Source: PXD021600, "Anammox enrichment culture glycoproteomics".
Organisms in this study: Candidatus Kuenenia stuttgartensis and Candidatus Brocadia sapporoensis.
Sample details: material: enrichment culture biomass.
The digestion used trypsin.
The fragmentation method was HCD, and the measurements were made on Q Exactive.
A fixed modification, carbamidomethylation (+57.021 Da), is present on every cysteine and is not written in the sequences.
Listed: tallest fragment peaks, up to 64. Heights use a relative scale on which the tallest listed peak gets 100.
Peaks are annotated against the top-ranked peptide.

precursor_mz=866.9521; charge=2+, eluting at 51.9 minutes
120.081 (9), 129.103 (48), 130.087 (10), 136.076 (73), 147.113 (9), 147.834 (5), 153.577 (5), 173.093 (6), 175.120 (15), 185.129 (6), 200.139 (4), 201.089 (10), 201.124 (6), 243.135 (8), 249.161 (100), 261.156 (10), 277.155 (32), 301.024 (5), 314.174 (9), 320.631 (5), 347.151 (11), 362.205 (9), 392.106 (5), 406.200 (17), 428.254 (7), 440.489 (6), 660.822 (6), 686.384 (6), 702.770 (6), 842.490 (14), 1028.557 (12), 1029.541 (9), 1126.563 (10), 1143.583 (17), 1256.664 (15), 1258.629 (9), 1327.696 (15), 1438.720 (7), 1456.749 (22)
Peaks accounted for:
- 147.113: y(1)
- 261.156: y(2)
- 362.205: y(3)
- 686.384: y(6)
- 842.490: y(7)
- 1028.557: y(9)
- 1143.583: y(10)
- 1256.664: y(11)
- 1327.696: y(12)
- 1456.749: y(13)
- 277.155: b(2)
- 406.200: b(3)
- 1258.629: b(11)
- 129.103: y(1)-H2O
- 130.087: y(1)-NH3
- 1438.720: y(13)-H2O
- 1126.563: b(10)-H2O
- 249.161: a(2)
- 173.093: internal EA-CO
- 185.129: internal AL
- 201.089: internal EA
- 243.135: internal IE
- 314.174: internal IEA
- 136.076: Imm-Y
Interpretation: YIEALDADRPNLTNK (99%)
PTMs: none
Elemental formula: C75H121N21O26
Precursor error: +6.0 ppm
Matched intensity: 82%
Backbone bonds with an ion: 11 of 14
Protein: Peptidyl-prolyl cis-trans isomerase ppiD (ppiD, Q1Q206)
Position in protein: 493-507
Species: Kuenenia stuttgartiensis
Precursor neutral mass: 1731.890 Da
Stretches of unproven order: Y1-I2, A7-D8, P10-N11